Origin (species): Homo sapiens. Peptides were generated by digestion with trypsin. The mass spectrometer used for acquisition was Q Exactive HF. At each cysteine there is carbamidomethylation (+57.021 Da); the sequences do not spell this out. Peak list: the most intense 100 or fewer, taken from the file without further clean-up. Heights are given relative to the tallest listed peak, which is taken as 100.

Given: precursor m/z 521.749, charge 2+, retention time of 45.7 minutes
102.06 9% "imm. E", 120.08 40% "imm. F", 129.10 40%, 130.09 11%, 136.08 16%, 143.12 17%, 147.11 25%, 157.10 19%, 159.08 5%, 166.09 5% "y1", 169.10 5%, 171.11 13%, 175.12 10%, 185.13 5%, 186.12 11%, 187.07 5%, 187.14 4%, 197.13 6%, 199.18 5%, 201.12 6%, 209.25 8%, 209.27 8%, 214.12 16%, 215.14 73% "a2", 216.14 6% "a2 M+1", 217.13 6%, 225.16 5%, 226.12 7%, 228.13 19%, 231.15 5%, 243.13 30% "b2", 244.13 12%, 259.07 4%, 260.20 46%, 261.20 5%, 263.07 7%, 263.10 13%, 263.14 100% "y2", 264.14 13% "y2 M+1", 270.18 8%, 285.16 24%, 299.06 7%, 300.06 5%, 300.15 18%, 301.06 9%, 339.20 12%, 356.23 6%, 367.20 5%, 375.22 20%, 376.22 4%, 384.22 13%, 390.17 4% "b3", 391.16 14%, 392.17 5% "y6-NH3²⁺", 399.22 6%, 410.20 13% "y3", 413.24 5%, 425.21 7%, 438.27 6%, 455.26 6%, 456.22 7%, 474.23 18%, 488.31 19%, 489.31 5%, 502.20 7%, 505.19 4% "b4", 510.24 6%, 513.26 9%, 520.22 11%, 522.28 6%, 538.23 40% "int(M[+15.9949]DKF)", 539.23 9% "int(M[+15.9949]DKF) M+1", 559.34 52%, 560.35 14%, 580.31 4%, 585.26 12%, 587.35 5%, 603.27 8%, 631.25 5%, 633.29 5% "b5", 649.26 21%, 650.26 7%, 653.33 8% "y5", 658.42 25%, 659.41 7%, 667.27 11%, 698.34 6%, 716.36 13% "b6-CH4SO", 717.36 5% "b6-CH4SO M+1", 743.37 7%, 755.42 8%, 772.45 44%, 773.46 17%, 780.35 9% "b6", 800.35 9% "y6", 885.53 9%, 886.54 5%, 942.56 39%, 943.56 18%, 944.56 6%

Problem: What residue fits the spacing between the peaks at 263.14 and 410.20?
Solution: The peaks are 147.06 apart, matching phenylalanine (F) with residue mass 147.07.

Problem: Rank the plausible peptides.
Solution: LEM[+15.9949]DKFPF
How sure: 99%

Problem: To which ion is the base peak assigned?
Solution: The peak at m/z 263.14 is y2: the last 2 residues (PF), charge 1+.

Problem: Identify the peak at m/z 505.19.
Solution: The ion at m/z 505.19 is b4, corresponding to the first 4 residues (LEMD), charge 1+.

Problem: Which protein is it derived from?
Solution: Alkaline phosphatase, tissue-nonspecific isozyme (ALPL, P05186), residues 87 to 94.